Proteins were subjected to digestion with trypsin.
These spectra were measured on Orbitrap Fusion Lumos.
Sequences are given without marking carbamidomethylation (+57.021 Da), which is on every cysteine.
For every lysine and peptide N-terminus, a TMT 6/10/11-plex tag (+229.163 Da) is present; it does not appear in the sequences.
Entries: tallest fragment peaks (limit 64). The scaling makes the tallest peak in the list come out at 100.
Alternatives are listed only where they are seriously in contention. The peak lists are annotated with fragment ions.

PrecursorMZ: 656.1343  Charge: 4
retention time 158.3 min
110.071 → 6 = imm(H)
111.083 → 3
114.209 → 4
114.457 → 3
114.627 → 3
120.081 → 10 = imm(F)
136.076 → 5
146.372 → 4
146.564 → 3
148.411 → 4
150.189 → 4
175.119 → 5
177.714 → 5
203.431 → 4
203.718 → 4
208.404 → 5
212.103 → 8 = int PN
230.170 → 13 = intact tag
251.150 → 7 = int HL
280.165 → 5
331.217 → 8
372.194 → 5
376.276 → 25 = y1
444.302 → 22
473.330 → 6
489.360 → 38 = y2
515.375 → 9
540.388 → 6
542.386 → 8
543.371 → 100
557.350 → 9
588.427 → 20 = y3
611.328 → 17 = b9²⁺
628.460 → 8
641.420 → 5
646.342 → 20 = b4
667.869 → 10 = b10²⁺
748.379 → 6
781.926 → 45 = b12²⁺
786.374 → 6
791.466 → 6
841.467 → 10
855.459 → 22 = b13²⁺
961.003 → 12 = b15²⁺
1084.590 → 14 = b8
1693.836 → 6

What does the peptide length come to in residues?
Residues: 19.

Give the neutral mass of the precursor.
2620.508 Da, from (m/z − 1.00728) × 4.

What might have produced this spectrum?
GMLDPLEVHLLDFPNIVIK
Estimated confidence: high